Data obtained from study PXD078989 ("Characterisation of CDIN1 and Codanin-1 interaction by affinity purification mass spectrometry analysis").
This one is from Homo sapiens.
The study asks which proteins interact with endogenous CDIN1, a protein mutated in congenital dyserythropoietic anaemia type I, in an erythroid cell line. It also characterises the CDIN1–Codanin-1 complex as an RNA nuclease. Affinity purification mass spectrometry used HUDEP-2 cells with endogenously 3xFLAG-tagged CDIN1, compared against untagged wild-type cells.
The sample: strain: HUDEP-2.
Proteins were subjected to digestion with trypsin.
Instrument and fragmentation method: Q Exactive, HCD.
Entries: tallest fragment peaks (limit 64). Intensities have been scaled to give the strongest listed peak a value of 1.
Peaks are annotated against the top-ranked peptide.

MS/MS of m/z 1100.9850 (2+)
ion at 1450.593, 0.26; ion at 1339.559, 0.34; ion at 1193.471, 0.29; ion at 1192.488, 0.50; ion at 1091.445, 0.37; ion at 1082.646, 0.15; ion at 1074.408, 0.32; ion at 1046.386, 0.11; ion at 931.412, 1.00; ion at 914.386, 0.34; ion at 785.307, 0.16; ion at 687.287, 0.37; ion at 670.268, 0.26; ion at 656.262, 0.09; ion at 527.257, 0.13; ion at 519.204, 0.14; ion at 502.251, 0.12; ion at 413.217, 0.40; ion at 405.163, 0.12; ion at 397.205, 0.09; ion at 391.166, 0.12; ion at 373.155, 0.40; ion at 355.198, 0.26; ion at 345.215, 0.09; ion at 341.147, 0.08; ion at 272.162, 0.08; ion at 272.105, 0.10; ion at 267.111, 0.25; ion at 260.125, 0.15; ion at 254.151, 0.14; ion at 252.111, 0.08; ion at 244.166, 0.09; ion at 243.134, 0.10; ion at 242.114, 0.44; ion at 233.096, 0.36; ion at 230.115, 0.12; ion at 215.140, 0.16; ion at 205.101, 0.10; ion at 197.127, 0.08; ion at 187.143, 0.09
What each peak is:
  931.412 y7
  1192.488 y9
  242.114 internal TGT-18
  413.217 y3
  373.155 b4-18
  1091.445 y8
  687.287 y5
  233.096 b2
  914.386 y7-17
  1339.559 y10
  1074.408 y8-17
  670.268 y5-17
  1450.593 y11-17
  267.111 internal HE
  785.307 internal PFC(cam)NHE
  215.140 internal TL
  260.125 internal TGT
  254.151 internal GTL-18
  519.204 internal PFC(cam)N
  527.257 y4
  230.115 internal TQ
  391.166 b4
  405.163 internal C(cam)PF
  243.134 internal LE
  272.105 b3-18
  205.101 a2
  656.262 internal PFC(cam)NH
  187.143 internal TL-28
  272.162 internal GTL
  252.111 internal NH
  197.127 internal TL-18
Leading candidate: MTGTLETQFTC(cam)PFC(cam)NHEK (90%)
Modifications: carbamidomethylation on C11 and carbamidomethylation on C14 | Precursor error: +7.6 ppm | Share of listed intensity explained: 86% | Cleavages seen: 9 of 17 | Protein match: Transcription elongation factor 1 homolog (ELOF1, P60002) | Neutral mass: 2199.955 Da | Order taken from the database: M1-T2, G3-T4, L5-Q8, P12-F13, H16-K18